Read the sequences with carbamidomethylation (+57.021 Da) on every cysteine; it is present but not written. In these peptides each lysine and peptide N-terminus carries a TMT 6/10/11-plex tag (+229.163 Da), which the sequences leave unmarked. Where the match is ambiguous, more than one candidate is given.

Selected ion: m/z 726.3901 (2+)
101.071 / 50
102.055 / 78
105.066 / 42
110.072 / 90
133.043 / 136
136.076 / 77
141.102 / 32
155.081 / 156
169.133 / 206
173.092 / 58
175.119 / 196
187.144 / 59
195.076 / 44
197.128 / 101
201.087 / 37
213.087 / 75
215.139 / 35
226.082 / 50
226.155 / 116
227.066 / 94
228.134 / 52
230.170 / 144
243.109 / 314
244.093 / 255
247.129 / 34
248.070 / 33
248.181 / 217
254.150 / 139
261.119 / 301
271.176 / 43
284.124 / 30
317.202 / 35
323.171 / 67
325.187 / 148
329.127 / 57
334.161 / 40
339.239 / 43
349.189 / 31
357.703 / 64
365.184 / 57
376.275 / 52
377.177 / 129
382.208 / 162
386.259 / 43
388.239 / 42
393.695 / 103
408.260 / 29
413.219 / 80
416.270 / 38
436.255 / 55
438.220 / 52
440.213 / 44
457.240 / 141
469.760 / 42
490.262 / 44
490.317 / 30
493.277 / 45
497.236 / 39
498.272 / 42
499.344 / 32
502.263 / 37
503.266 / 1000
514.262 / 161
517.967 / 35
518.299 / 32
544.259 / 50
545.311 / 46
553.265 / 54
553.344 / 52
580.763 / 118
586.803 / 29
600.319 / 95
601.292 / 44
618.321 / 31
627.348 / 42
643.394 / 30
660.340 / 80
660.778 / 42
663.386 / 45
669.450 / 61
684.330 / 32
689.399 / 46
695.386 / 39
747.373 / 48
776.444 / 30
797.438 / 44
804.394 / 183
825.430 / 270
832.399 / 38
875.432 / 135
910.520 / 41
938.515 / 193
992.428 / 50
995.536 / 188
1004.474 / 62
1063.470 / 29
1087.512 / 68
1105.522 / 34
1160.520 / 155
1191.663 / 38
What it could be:
- SADPPQIGPVQN (99%)
Calculated monoisotopic mass: 1450.7619 Da; Cleavages seen: 8 of 11; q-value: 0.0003; Protein's organism: Oceanidesulfovibrio marinus; Order not shown by the fragments: P5-Q6, P9-V10, Q11-N12
Fragment ions: {"261.12": "y2", "457.24": "y4", "514.26": "y5", "627.35": "y6", "317.20": "b1", "388.24": "b2", "503.27": "b3", "600.32": "b4", "825.43": "b6", "938.52": "b7", "995.54": "b8", "1191.66": "b10", "243.11": "y2-H2O", "244.09": "y2-NH3", "440.21": "y4-NH3", "497.24": "y5-NH3", "797.44": "a6", "910.52": "a7", "254.15": "int(GPV)", "284.12": "int(ADP)", "323.17": "int(PPQ)", "325.19": "int(PVQ)", "382.21": "int(GPVQ)", "436.26": "int(PPQI)", "493.28": "int(PPQIG)", "101.07": "immonium Q", "230.17": "cleaved tag"}

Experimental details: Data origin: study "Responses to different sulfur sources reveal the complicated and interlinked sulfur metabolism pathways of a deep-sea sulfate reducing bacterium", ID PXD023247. The origin of the sample is Oceanidesulfovibrio marinus. Experimental condition: run type: fraction series; strain: CS1; material: cells. The digestion used trypsin. MS/MS on Q Exactive Plus, fragmentation by HCD.